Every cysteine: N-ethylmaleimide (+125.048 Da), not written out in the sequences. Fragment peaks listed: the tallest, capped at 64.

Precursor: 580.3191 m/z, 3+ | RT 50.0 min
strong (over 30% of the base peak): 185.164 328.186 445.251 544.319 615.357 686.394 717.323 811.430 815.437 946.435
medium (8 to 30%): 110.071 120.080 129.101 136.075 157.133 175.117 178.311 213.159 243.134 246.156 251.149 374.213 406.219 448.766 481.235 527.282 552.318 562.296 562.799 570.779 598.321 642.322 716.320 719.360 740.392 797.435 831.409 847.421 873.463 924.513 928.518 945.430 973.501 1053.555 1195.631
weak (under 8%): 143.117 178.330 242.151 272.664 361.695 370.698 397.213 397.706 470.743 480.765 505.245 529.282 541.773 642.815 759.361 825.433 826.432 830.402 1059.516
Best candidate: KPTPSTQAIEAAVAQAR
Conf.: 99%
PTMs: none
Elemental formula: C74H127N23O25
Monoisotopic mass: 1737.9373 Da
Protein: ATP-dependent DNA helicase II subunit 2 (KU80, A0A059XCF6)
Location: 820-836
Taxon: Rhodotorula toruloides
Measured neutral mass: 1737.935 Da
Residues the ladder does not order: K1-Q7
Assignments: 175.117 [y1]; 242.151 [internal-AAV]; 243.134 [internal-IE]; 246.156 [y2]; 272.664 [y5++]; 361.695 [b7-H2O++]; 370.698 [b7++]; 374.213 [y3]; 397.213 [b8-H2O++]; 397.706 [b8-NH3++]; 406.219 [b8++]; 445.251 [y4]; 527.282 [b10++]; 544.319 [y5]; 562.799 [b11++]; 598.321 [b12++]; 615.357 [y6]; 686.394 [y7]; 740.392 [b7]; 811.430 [b8]; 815.437 [y8]; 924.513 [b9]; 928.518 [y9]; 1053.555 [b10]; 1195.631 [b12]

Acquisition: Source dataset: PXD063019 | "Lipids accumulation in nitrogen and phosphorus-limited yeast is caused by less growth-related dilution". Organisms in this study: Yarrowia lipolytica and Rhodotorula toruloides. Experimental condition: strain: IFO0880; material: cells; method: label-free data-dependent acquisition, Orbitrap Fusion Lumos. Proteolytic enzyme: trypsin. Fragmented using HCD.